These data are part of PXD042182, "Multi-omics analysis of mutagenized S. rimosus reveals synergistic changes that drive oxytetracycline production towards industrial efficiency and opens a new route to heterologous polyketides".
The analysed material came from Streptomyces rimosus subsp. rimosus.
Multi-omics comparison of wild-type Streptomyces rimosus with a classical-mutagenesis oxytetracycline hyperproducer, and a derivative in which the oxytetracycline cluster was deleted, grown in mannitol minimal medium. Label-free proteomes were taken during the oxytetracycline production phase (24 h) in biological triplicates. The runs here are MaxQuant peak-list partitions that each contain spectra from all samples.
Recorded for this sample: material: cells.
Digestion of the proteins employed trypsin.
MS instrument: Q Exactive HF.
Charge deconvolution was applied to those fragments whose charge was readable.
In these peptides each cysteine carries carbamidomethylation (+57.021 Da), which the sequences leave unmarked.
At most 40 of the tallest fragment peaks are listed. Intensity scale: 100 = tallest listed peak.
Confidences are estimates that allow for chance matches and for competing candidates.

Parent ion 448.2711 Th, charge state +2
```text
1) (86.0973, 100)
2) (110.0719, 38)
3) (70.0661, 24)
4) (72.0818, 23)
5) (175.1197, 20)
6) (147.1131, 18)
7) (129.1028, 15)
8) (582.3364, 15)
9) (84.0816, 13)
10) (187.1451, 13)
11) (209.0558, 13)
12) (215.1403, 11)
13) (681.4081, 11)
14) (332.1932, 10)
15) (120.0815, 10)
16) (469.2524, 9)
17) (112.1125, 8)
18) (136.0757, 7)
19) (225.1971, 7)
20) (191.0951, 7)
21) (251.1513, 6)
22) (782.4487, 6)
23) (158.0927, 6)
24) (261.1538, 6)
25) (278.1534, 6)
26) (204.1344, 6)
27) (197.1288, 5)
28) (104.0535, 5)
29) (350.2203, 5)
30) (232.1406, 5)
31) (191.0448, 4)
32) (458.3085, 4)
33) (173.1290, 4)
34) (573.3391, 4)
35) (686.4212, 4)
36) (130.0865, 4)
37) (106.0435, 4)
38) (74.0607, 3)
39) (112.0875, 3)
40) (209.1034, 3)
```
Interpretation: LTVLHAGGK (almost certain)
Chemical formula: C40H70N12O11; Theoretical neutral mass: 894.5287 Da; Intensity explained: 69%; Backbone bonds with an ion: 8 of 8; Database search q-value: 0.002; Peptide ends: one end was not made by the enzyme
Matched peaks:
147.1131	y1
204.1344	y2
261.1538	y3
332.1932	y4
469.2524	y5
582.3364	y6
681.4081	y7
782.4487	y8
215.1403	b2
129.1028	y1-H2O
130.0865	y1-NH3
197.1288	b2-H2O
187.1451	a2
209.1034	int. HA
251.1513	int. LH
350.2203	int. VLH
72.0818	V immonium
74.0607	T immonium
84.0816	K-NH3 immonium
86.0973	L/I immonium
110.0719	H immonium